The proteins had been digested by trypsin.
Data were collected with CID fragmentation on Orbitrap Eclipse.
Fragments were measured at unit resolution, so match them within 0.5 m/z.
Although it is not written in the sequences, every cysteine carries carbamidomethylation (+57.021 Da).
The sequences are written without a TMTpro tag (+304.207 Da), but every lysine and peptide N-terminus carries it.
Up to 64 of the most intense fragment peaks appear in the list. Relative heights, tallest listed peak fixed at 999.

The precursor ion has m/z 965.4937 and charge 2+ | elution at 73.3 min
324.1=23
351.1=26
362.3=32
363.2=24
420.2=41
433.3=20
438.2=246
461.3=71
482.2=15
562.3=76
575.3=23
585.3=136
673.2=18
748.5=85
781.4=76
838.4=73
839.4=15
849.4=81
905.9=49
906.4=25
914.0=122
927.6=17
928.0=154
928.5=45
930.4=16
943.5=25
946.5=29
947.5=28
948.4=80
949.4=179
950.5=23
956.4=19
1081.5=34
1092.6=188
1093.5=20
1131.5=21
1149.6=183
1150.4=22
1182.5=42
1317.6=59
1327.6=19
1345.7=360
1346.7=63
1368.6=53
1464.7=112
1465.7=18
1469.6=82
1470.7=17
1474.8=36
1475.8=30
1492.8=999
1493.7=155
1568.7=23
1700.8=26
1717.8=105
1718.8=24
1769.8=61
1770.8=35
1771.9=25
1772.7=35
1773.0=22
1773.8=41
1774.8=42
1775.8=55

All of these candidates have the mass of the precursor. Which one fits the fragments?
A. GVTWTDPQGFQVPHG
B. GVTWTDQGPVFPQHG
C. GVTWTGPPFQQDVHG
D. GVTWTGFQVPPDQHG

B (GVTWTDQGPVFPQHG). Matching b and y ions: 12 for A, 21 for B, 14 for C and 14 for D.

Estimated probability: 0.99
Peak annotations: 438.2 = y4, 585.3 = y5, 781.4 = y7, 838.4 = y8, 1081.5 = y10, 1182.5 = y11, 1368.6 = y12, 1469.6 = y13, 1568.7 = y14, 362.3 = b1, 461.3 = b2, 562.3 = b3, 748.5 = b4, 849.4 = b5, 1092.6 = b7, 1149.6 = b8, 1345.7 = b10, 1492.8 = b11, 1717.8 = b13, 928.0 = b14(2+), 324.1 = y3-NH3, 420.2 = y4-H2O, 948.4 = y9-H2O, 949.4 = y9-NH3, 946.5 = b6-H2O, 1131.5 = b8-H2O, 1327.6 = b10-H2O, 1474.8 = b11-H2O, 1700.8 = b13-NH3, 433.3 = a2, 1317.6 = a10, 1464.7 = a11, 839.4 = y8+i, 950.5 = y9-NH3+i, 1093.5 = b7+i, 1150.4 = b8+i, 1346.7 = b10+i, 1470.7 = y13+i, 1493.7 = b11+i, 1718.8 = b13+i